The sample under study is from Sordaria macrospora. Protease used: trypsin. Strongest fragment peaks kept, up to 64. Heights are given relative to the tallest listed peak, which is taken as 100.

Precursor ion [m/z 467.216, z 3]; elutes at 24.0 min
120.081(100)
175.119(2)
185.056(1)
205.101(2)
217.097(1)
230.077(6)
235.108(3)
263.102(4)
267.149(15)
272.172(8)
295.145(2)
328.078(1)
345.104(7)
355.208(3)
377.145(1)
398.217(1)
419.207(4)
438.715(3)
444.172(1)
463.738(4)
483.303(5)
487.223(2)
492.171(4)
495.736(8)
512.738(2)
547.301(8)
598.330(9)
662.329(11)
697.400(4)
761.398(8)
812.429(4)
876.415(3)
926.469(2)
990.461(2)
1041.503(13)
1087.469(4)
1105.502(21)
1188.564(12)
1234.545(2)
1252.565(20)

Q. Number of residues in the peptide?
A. Number of residues: 11.

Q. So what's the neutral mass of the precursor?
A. The value is 1398.626 Da, the product of (m/z − 1.00728) and 3.

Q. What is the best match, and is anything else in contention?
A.
1. FFDNDVDKM(ox)PR: 0.99

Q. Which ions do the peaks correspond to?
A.
175.119,y(1)+
272.172,y(2)+
419.207,y(3)+
547.301,y(4)+
662.329,y(5)+
761.398,y(6)+
438.715,y(7)++
990.461,y(8)+
495.736,y(8)++
1105.502,y(9)+
1252.565,y(10)+
295.145,b(2)+
355.208,y(3)-CH4SO+
483.303,y(4)-CH4SO+
598.330,y(5)-CH4SO+
697.400,y(6)-CH4SO+
812.429,y(7)-CH4SO+
926.469,y(8)-CH4SO+
463.738,y(8)-CH4SO++
487.223,y(8)-NH3++
1188.564,y(10)-CH4SO+
1234.545,y(10)-H2O+
267.149,a(2)+
230.077,int(DN)
235.108,int(FD-CO)
263.102,int(FD)
345.104,int(DND)
377.145,int(FDN)
444.172,int(DNDV)
492.171,int(FDND)
120.081,F immonium

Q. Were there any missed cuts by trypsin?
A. The number of missed sites is 1: after K8.

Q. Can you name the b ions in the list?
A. b2.

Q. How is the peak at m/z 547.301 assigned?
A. You are looking at y(4)+ at m/z 547.301, which corresponds to the last 4 residues (KMPR), charge 1+.